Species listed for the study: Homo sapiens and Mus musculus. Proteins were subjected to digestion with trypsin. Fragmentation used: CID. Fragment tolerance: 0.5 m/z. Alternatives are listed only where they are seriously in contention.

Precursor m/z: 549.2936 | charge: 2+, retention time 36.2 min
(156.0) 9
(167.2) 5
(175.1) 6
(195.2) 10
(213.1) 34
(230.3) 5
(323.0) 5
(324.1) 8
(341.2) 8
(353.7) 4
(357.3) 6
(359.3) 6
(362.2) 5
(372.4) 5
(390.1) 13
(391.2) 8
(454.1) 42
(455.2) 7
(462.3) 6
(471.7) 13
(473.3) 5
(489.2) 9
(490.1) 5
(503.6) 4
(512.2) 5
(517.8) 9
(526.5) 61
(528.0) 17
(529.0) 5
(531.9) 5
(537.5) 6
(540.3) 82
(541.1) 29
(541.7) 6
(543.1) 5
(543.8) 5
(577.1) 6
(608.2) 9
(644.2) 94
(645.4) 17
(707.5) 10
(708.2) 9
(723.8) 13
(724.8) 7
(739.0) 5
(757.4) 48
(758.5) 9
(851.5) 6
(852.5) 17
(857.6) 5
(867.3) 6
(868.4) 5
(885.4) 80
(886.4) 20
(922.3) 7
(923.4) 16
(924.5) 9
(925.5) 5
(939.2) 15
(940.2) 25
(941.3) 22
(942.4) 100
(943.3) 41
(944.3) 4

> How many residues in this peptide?
Its length is 8 residues.

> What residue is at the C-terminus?
Histidine, symbol H.

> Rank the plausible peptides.
[+229.1629]-ELGDIQGH
Confidence: 0.99

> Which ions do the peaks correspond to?
156.0 [y1], 213.1 [y2], 341.2 [y3], 454.1 [y4], 359.3 [b1], 644.2 [b4], 757.4 [b5], 885.4 [b6], 942.4 [b7], 323.0 [y3-H2O], 324.1 [y3-NH3], 608.2 [y6-H2O], 867.3 [b6-H2O], 540.3 [p-H2O^2+], 455.2 [y4 M+1], 758.5 [b5 M+1], 886.4 [b6 M+1], 943.3 [b7 M+1]

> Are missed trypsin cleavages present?
Missed sites: 0.